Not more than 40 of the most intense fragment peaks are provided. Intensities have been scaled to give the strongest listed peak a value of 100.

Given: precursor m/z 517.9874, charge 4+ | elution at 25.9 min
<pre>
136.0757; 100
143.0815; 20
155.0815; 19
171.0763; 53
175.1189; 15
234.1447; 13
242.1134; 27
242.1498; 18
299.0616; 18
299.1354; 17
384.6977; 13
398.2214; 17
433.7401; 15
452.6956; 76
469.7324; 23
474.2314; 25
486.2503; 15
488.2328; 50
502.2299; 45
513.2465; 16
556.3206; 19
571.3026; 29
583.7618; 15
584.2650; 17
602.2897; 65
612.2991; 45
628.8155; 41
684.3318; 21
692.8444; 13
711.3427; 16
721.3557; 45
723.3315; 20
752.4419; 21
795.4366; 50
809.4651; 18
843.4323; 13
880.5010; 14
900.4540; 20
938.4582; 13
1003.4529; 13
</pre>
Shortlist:
1) C[Carbamidomethyl]HAGH[Carbamidomethyl]LNGVYYQGGTYSK (prob. 15%)
2) C[Carbamidomethyl]H[Carbamidomethyl]AGHLNGVYYQGGTYSK (prob. 10%)
3) [Carbamidomethyl]-C[Carbamidomethyl]HAGHLNGVYYQGGTYSK (prob. 10%)
Precursor neutral mass: 2067.920 Da
Annotated peaks for the leading candidate:
| m/z | ion |
|---|---|
| 136.0757 | Imm-Y |
| 234.1447 | y2 |
| 452.6956 | b8++ |
| 502.2299 | b9++ |
| 583.7618 | b10++ |
| 584.2650 | b10++ isotope |
| 612.2991 | y6 |
| 723.3315 | y7-NH3 |
| 1003.4529 | b9 |

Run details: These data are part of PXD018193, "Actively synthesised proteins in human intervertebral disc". The sample was obtained from Homo sapiens. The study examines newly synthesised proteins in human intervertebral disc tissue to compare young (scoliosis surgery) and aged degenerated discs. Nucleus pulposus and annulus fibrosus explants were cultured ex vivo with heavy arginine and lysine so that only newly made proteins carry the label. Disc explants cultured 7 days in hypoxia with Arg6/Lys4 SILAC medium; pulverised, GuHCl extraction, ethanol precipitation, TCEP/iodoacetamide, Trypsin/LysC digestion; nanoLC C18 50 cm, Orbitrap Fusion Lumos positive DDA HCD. Sample details: material: annulus fibrosus; treatment: ex vivo explant culture with heavy arginine and lysine in hypoxia (1% oxygen); time: 7 days; medium: arginine- and lysine-free alpha-MEM with 10% dialysed FBS, Arg6 and Lys4. Enzymatic digestion was performed using trypsin. Fragmentation: HCD; instrument: Orbitrap Fusion Lumos.